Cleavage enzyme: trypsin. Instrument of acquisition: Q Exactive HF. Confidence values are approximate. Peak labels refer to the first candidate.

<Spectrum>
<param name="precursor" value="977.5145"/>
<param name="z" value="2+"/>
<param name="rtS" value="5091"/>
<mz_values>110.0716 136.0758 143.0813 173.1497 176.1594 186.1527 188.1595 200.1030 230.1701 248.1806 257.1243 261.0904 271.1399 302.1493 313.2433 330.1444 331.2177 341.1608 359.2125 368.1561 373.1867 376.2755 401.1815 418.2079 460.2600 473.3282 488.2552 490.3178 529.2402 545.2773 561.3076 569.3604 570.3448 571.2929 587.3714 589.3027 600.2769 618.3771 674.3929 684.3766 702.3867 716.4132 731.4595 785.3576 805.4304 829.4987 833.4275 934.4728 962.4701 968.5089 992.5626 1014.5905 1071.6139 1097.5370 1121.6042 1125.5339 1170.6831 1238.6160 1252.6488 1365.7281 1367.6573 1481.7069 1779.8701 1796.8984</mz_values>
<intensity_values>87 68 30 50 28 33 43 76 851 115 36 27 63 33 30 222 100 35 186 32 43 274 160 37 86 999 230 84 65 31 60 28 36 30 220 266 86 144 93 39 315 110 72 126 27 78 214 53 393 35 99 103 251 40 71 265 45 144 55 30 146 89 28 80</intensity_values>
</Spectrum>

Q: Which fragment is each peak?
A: [(136.0758, "imm. Y"), (230.1701, "whole tag"), (261.0904, "internal ME"), (331.2177, "a1"), (359.2125, "b1"), (376.2755, "y1"), (460.2600, "a2"), (473.3282, "y2"), (488.2552, "b2"), (561.3076, "y7(2+)"), (569.3604, "y3-H2O"), (570.3448, "y3-NH3"), (571.2929, "b3-H2O"), (587.3714, "y3"), (589.3027, "b3"), (674.3929, "a4"), (684.3766, "b4-H2O"), (702.3867, "b4"), (716.4132, "y4"), (805.4304, "a5"), (829.4987, "y5"), (833.4275, "b5"), (934.4728, "a6"), (962.4701, "b6"), (968.5089, "p-H2O(2+)"), (992.5626, "y6"), (1097.5370, "a7"), (1121.6042, "y7"), (1125.5339, "b7"), (1238.6160, "b8"), (1252.6488, "y8"), (1365.7281, "y9"), (1367.6573, "b9"), (1481.7069, "b10")]

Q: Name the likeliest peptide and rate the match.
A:
1. (+229.16)-EETLMEYLENPK(+229.16)	confident

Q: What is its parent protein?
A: Cytochrome c (CYCS, P00004), residues 62 to 73 (shared; other genes: 1).

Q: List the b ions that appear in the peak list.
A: b1, b2, b3, b4, b5, b6, b7, b8, b9 and b10.

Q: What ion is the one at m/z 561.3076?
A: The peak at m/z 561.3076 belongs to y7(2+), i.e. the last 7 residues (EYLENPK), charge 2+.

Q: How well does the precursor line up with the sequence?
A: Calculated m/z 977.5158 implies an error of -1.3 ppm.